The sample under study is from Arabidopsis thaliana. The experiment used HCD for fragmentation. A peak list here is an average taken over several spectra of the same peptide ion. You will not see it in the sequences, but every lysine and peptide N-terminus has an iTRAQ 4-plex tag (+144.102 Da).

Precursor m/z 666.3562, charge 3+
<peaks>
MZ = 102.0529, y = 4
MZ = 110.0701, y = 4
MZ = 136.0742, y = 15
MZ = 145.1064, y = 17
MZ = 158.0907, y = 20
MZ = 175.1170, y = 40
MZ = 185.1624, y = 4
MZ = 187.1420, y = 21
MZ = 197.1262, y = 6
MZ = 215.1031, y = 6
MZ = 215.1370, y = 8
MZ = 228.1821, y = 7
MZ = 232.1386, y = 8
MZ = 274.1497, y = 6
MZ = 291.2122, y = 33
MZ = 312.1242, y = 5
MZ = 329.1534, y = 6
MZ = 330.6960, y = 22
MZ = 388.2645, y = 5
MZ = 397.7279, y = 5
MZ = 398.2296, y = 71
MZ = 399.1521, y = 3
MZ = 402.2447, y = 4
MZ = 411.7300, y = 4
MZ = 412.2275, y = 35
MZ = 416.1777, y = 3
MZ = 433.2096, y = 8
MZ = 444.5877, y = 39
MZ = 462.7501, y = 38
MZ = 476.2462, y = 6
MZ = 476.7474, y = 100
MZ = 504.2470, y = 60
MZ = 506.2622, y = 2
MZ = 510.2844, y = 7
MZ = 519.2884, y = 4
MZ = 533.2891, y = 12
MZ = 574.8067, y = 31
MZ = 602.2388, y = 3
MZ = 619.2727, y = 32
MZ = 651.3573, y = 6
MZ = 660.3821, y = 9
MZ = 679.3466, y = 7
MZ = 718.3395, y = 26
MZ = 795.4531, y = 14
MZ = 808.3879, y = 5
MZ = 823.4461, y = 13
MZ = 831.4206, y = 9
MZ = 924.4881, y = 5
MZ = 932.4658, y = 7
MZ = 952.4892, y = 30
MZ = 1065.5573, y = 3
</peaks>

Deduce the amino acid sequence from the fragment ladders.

In neutral form, the 3+ precursor at m/z 666.3562 has a mass of 1996.047 Da.

y series | from C-terminus | start H2O + H+ (19.018):
y1 175.1170: +156.0992 = R
y2 232.1386: +57.0216 = G
y4 433.2096: +201.0710 = a mass that would fit N + S
y5 504.2470: +71.0374 = A
y6 619.2727: +115.0257 = D
y7 718.3395: +99.0668 = V
y8 831.4206: +113.0811 = L/I
y9 932.4658: +101.0452 = T
Last y -> MH+ (whole peptide): 1064.59 = unidentified residues

From the N-terminus, the b series, with one proton (1.007) as its origin:
b1 274.1497: +273.1424 = E with the terminal +144.10
b? 660.3821: +386.2324 = a mass that would fit K(+144.10) + N
b? 823.4461: +163.0640 = Y
b? 952.4892: +129.0431 = E

The complement of y 932.4658 lies 113.11 from b 952.4892: L/I

Putting the steps together: E{386.2324}YELTLVDA{201.0710}GR. This is not a full sequence. L = Leu or Ile.

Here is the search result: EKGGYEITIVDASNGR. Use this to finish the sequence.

K(+144.10)GG weighs 386.240, for the gap of 386.2324.
SN weighs 201.075, for the gap of 201.0710.
Whole peptide: calculated 1996.047 Da, measured 1996.047.

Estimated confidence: secure, 99%
Peak labels:
Imm-E 102.0529
Imm-Y 136.0742
tag ion 145.1064
y1-NH3 158.0907
y1 175.1170
int. IT-CO 187.1420
int. IT-H2O 197.1262
int. VD 215.1031
int. IT 215.1370
y2 232.1386
b1 274.1497
y3-NH3 329.1534
b4++ 330.6960
b5++ 412.2275
y4 433.2096
b6++ 476.7474
y5 504.2470
b7++ 533.2891
b8-H2O++ 574.8067
y6-NH3 602.2388
y6 619.2727
b4 660.3821
y7 718.3395
a5 795.4531
b5 823.4461
y8 831.4206
a6 924.4881
y9 932.4658
b6 952.4892